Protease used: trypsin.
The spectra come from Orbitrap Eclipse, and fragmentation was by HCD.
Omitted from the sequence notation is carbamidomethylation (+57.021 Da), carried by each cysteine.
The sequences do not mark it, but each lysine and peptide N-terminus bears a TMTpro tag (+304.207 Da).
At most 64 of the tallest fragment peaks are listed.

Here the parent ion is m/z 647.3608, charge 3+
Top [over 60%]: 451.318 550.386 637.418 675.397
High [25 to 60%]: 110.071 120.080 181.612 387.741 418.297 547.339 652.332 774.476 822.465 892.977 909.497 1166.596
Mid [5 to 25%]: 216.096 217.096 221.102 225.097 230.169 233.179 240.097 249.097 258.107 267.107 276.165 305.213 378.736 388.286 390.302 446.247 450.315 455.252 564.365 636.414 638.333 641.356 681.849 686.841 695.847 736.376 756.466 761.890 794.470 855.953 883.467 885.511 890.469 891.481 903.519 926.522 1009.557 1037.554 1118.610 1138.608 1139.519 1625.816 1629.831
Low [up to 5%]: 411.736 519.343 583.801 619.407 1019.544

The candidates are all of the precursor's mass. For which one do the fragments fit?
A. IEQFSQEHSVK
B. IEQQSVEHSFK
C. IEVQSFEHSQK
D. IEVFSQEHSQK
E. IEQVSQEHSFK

Choose A, IEQFSQEHSVK. Number of matched b and y ions: 17 for A, 8 for B, 7 for C, 4 for D and 11 for E.

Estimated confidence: secure, 99%
Peak labels: 637.418 [y3], 451.318 [y1], 675.397 [b3], 550.386 [y2], 1166.596 [b7], 110.071 [imm H], 547.339 [b2], 418.297 [b1], 822.465 [b4], 387.741 [y4 2+], 774.476 [y4], 120.080 [imm F], 652.332 [b8 2+], 909.497 [b5], 891.481 [b5-H2O], 695.847 [b9 2+], 305.213 [tag ion], 378.736 [y4-H2O 2+], 686.841 [b9-H2O 2+], 1037.554 [b6], 390.302 [a1], 641.356 [precursor-H2O 3+], 794.470 [a4], 1138.608 [a7], 258.107 [internal EQ], 1118.610 [y7], 225.097 [internal HS], 267.107 [internal EH], 903.519 [y5], 761.890 [y10 2+], 216.096 [internal SQ], 756.466 [y4-H2O], 1009.557 [a6], 736.376 [b10-H2O 2+], 240.097 [internal EQ-H2O], 249.097 [internal EH-H2O], 885.511 [y5-H2O], 519.343 [a2], 619.407 [y3-H2O], 1019.544 [b6-H2O]